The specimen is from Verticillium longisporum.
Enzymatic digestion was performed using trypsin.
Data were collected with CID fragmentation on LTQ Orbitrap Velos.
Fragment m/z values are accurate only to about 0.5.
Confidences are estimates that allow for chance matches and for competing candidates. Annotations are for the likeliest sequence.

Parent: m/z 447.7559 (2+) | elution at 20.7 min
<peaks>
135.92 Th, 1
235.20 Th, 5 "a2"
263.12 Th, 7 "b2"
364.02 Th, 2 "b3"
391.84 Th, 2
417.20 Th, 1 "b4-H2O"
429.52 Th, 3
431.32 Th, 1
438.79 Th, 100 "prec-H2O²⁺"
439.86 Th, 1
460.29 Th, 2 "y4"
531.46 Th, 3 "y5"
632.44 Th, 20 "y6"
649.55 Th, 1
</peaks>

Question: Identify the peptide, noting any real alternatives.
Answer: {"VYTATLAR": "very high"}